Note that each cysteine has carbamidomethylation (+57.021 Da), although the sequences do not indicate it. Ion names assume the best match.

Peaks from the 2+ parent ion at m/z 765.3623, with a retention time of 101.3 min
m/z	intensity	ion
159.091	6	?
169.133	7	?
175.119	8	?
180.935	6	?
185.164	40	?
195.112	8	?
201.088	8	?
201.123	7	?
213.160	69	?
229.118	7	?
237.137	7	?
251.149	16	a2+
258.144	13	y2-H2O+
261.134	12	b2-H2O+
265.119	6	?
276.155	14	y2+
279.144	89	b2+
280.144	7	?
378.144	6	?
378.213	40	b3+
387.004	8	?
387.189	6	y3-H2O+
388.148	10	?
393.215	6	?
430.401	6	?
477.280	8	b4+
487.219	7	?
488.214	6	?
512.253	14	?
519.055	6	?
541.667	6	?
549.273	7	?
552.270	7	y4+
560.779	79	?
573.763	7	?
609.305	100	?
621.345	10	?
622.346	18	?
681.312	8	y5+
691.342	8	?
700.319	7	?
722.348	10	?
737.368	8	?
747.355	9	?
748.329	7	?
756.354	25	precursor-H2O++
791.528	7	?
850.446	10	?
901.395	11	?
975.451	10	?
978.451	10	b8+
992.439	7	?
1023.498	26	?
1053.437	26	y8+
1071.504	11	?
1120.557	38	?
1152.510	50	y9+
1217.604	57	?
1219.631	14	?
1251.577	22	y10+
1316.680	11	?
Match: (+27.99)-LHVVNEEEFEEK [0.85]
Mods: formylation on the N-terminus
Molecular formula: C67H100N16O25
Share of listed intensity explained: 32%
Cleavages seen: 6 of 11
Protein: DNA-directed RNA polymerase subunit beta' (rpoC, O67763)
Location: 172-183
Observed mass: 1528.710 Da
Stretches of unproven order: L1-H2, N5-E7, F9-E10, E11-K12

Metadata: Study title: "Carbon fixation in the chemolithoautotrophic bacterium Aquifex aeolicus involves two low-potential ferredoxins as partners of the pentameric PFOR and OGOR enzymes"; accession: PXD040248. The sample was obtained from Aquifex aeolicus. Sample details: strain: VF5; material: cells; medium: SME mineral medium with thiosulfate under H2/CO2; time: late exponential phase; extract: total protein extract (5% SDS), S-Trap digestion. Enzyme: trypsin. Recorded with HCD fragmentation (instrument: Q Exactive).